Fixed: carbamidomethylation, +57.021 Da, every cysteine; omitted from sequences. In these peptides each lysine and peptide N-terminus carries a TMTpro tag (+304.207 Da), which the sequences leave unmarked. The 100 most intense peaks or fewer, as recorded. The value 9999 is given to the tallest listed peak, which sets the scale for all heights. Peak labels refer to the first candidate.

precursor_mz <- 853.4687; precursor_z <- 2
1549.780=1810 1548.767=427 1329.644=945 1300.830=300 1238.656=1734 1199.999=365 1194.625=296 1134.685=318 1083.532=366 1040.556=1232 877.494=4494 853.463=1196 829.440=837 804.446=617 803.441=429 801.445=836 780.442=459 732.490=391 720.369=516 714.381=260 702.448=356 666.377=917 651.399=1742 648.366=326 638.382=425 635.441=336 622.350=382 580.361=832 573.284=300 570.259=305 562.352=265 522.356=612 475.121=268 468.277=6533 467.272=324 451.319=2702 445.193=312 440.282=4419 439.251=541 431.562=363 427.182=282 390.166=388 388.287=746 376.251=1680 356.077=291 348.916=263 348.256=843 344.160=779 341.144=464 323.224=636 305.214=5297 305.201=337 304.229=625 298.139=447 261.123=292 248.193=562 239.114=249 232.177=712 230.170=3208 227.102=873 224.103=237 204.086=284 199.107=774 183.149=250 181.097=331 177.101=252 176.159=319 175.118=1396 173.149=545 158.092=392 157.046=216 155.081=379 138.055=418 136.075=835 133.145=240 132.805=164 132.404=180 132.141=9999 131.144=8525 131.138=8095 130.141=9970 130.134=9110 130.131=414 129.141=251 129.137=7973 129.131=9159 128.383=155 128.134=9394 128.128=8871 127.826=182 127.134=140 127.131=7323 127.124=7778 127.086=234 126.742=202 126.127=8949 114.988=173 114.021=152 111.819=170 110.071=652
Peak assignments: 451.319: y1; 580.361: y2; 651.399: y3; 780.442: y4; 877.494: y5; 439.251: y5++; 1040.556: y6; 1238.656: y8; 468.277: b1; 666.377: b3; 829.440: b4; 562.352: y2-H2O; 648.366: b3-H2O; 440.282: a1; 638.382: a3; 801.445: a4; 853.463: prec++; 181.097: int PT-H2O; 199.107: int PT; 227.102: int PE; 261.123: int YP; 298.139: int PEA; 390.166: int YPE; 427.182: int PEAE; 136.075: Y immonium; 305.214: whole tag; 126.127: reporter; 127.124: reporter; 127.131: reporter; 127.134: reporter; 128.128: reporter; 128.134: reporter; 129.131: reporter; 129.137: reporter; 129.141: reporter; 130.131: reporter; 130.134: reporter; 130.141: reporter; 131.138: reporter; 131.144: reporter; 132.141: reporter; 133.145: reporter
Best hit: YPTYPEAEK
Conf.: 99%
Other possibilities: none close
Modifications: only the fixed ones; Precursor error: +0.5 ppm; Explained intensity: 83%; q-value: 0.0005; Organism: Mus musculus; Residues the ladder does not order: P2-T3

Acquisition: Material from Mus musculus was analysed. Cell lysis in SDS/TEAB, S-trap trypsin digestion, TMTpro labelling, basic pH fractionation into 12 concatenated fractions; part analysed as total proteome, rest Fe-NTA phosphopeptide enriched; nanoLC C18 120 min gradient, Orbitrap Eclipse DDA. Experimental condition: material: chondrocytes; extract: total protein (unenriched); fraction: 02. enzyme=trypsin.